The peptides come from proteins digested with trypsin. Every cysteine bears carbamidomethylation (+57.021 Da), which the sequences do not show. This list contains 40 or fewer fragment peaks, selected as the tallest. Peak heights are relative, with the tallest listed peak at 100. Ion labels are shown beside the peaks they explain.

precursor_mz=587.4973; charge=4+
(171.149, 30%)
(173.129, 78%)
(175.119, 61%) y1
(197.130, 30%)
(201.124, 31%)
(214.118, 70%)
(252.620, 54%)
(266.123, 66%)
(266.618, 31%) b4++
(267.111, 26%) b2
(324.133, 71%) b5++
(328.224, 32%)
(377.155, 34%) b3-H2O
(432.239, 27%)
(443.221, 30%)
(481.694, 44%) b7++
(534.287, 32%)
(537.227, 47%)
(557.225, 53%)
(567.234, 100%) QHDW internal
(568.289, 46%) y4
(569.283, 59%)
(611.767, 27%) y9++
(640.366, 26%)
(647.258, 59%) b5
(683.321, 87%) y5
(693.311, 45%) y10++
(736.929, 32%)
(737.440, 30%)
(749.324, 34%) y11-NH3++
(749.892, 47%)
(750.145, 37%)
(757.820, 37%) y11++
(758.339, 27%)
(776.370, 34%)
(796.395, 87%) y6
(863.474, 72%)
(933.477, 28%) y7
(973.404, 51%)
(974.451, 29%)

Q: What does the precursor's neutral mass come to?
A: Computed: 2345.960 Da. Method: (m/z − 1.00728) × 4.

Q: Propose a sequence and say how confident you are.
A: HEQHDWEYCEHLDYVMR
Probability: 0.99

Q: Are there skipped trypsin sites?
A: No missed sites.

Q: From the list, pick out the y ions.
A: y1, y4, y5, y6, y7, y9, y10 and y11.

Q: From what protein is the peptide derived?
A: NADH dehydrogenase [ubiquinone] 1 beta subcomplex subunit 7 (NDUFB7, M3XV31, Mustela putorius), residues 82 to 98.